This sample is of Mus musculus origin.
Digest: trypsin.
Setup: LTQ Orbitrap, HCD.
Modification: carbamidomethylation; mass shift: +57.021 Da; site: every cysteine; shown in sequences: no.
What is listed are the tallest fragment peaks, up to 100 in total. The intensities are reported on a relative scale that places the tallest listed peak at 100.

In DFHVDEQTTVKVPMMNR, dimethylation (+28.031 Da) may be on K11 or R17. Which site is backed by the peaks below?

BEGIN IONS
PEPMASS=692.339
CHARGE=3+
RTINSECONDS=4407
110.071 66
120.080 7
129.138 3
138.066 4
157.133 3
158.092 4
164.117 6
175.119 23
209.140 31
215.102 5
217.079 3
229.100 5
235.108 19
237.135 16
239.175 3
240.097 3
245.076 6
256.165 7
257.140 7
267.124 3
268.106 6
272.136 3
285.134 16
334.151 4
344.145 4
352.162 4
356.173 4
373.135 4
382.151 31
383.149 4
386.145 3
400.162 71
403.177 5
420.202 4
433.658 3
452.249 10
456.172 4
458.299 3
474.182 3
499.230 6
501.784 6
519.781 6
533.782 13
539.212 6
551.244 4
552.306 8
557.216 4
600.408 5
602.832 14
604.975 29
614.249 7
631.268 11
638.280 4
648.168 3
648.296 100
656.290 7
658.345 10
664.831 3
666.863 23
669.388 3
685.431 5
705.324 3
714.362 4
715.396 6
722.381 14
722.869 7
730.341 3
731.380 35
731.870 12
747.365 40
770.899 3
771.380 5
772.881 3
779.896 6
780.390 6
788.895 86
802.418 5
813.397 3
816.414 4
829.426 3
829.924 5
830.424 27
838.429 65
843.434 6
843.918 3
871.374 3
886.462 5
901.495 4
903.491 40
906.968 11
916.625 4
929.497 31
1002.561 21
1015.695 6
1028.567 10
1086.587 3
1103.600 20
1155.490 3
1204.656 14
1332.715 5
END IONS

The ions y1+ at 175.119, y5+ at 648.296 and y6+ at 747.365 fit K11 and not R17. DFHVDEQTTVK(me2)VPMMNR, with K11 as the site.

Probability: 0.90
Annotation: 175.119 (y1+); 420.202 (y3+); 551.244 (y4+); 648.296 (y5+); 747.365 (y6+); 903.491 (y7+); 452.249 (y7++); 1002.561 (y8+); 501.784 (y8++); 1103.600 (y9+); 552.306 (y9++); 1204.656 (y10+); 602.832 (y10++); 1332.715 (y11+); 666.863 (y11++); 731.380 (y12++); 788.895 (y13++); 838.429 (y14++); 604.975 (y15+++); 400.162 (b3+); 499.230 (b4+); 664.831 (b11++); 714.362 (b12++); 158.092 (y1-NH3+); 272.136 (y2-NH3+); 403.177 (y3-NH3+); 631.268 (y5-NH3+); 730.341 (y6-NH3+); 886.462 (y7-NH3+); 1086.587 (y9-NH3+); 658.345 (y11-NH3++); 722.381 (y12-H2O++); 722.869 (y12-NH3++); 779.896 (y13-H2O++); 829.426 (y14-H2O++); 382.151 (b3-H2O+); 1155.490 (b10-NH3+); 235.108 (a2+); 209.140 (int HV-CO); 215.102 (int VD); 229.100 (int PM); 237.135 (int HV); 245.076 (int DE); 257.140 (int FH-CO); 285.134 (int FH); 344.145 (int VDE); 352.162 (int HVD); 373.135 (int DEQ); 458.299 (int TTVK(me2)); 474.182 (int DEQT); 110.071 (imm. H); 120.080 (imm. F); 829.924 (y14-H2O++ iso1)